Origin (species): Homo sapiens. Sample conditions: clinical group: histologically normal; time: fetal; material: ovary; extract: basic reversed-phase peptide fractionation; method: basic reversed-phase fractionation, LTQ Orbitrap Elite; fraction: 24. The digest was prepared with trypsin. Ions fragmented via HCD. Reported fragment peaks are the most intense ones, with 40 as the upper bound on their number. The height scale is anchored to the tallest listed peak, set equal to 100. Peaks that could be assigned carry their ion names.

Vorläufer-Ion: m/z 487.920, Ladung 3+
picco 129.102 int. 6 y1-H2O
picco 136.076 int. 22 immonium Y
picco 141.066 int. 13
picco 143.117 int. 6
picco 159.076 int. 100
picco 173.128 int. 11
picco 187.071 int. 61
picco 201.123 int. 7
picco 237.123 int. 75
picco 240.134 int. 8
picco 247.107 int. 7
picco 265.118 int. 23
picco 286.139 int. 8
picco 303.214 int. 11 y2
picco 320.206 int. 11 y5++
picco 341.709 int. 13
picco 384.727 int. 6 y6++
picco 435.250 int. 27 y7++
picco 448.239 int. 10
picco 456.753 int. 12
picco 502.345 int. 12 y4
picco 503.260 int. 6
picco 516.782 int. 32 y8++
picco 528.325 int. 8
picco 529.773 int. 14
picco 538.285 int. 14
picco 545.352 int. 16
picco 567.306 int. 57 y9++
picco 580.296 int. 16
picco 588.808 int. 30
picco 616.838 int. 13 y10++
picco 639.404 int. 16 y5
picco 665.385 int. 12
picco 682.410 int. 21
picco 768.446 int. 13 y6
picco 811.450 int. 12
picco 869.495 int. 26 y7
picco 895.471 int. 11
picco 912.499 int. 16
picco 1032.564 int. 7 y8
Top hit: (carb)-DAVTYTEHAKRK, 0.98
Theoretical neutral mass: 1460.7372 Da
Backbone bonds with an ion: 8 of 11
Source protein: Histone H4 (H4C1, P62805)
Measured neutral mass: 1460.738 Da
Stretches of unproven order: D1-A2, A9-K10, R11-K12